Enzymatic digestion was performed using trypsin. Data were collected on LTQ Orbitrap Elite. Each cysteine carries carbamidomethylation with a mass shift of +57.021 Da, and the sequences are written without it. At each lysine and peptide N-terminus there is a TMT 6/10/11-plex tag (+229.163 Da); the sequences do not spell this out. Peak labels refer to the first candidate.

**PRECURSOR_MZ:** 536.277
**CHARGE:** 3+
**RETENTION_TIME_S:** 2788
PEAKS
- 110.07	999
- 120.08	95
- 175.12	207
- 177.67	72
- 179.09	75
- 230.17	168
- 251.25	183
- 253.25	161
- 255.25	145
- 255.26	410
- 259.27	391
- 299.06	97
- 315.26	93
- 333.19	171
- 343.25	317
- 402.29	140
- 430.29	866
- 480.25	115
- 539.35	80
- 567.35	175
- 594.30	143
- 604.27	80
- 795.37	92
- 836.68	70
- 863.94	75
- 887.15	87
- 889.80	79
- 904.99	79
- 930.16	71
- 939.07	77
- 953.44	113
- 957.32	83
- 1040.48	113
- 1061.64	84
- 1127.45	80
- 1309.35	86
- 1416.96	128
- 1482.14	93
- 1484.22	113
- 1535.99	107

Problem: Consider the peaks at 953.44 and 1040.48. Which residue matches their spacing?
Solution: With a residue mass of 87.03, serine (S) matches the gap of 87.04.

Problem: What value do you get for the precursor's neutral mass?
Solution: Evaluating 3 × (m/z − 1.00728) gives 1605.809 Da.

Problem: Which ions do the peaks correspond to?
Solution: {"175.12": "y1+ +R", "333.19": "y3+ +AS", "480.25": "y4+ +F", "594.30": "y5+ +N", "795.37": "y7+ +SN", "953.44": "y9+ +GT", "1040.48": "y10+ +S", "343.25": "b1+ +L", "430.29": "b2+ +S", "567.35": "b3+ +H", "315.26": "a1+", "402.29": "a2+", "539.35": "a3+", "110.07": "imm H", "120.08": "imm F", "230.17": "whole tag"}

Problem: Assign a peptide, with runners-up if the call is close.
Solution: LSHSGTSNNFASR, almost certain, 99%

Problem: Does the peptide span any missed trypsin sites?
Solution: None present.

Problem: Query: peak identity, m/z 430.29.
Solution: m/z 430.29 corresponds to b2+, i.e. the first 2 residues (LS), charge 1+.

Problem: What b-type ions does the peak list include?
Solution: b1, b2 and b3.